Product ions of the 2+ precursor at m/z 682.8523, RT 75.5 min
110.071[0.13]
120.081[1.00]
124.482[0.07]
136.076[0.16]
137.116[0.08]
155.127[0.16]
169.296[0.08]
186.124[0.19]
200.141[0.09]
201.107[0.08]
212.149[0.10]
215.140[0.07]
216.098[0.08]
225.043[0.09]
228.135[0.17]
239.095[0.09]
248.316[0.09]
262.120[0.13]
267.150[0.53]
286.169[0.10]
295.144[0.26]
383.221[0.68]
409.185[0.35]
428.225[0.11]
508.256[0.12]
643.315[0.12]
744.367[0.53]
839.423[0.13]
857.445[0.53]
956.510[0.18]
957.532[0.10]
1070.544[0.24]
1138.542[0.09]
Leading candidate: FFNVLTTNTDGK(+8)
Assignment confidence: very strong
Lower-ranked matches: none in contention
Precursor mass error: +2.7 ppm
Bonds covered: 8 of 11
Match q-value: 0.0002
Protein's organism: Homo sapiens
Annotated peaks: y1+ (155.127), y2+ (212.149), y4+ (428.225), y6+ (643.315), y7+ (744.367), y8+ (857.445), y9+ (956.510), b2+ (295.144), b3+ (409.185), b4+ (508.256), y1-H2O+ (137.116), a2+ (267.150), internal-LT (215.140), internal-TN (216.098), internal-FN (262.120), Imm-F (120.081)

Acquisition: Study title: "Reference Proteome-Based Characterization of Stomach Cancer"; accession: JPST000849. The sample material stems from Homo sapiens. Quantitative proteomic characterization of stomach (gastric) cancer cell lines using a SILAC-labelled reference proteome as an internal standard. Several gastric cancer cell lines (SNU-1, SNU-5, SNU-16, MKN-45, MKN-74) were analysed with replicates and peptide fractionation. Sample conditions: strain: SNU-1; material: cells; health: stomach cancer; fraction: fraction 7. The protein sample was treated with trypsin for digestion. These are HCD spectra acquired on Q Exactive.